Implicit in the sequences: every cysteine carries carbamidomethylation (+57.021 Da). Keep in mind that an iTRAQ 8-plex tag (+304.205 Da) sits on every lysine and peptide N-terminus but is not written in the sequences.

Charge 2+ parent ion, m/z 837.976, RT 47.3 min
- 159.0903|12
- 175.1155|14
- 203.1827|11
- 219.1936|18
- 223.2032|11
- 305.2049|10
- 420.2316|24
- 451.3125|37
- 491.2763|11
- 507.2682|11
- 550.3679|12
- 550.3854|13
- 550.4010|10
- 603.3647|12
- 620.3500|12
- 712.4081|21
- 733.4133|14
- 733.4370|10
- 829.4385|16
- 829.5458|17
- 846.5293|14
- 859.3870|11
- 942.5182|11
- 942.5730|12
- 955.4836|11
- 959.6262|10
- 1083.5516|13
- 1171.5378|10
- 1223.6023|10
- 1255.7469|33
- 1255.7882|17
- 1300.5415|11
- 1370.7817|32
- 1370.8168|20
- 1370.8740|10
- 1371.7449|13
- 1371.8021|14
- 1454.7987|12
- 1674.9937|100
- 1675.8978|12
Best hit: DSLLIIQWNIR
P(correct): 99%
Chemical formula: C70[13C]7H127N20[15N]O20
Explained intensity: 26%
Bonds covered: 7 of 10
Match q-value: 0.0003
Precursor neutral mass: 1673.937 Da
Ions assigned: 159.0903: imm W | 175.1155: y1 | 420.2316: b1 | 507.2682: b2 | 620.3500: b3 | 733.4370: b4 | 846.5293: b5 | 959.6262: b6 | 1255.7469: y10 | 1370.7817: b9-NH3

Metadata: Derived from Felis catus. Proteins were subjected to digestion with trypsin. What were the spectra measured on? TripleTOF 5600.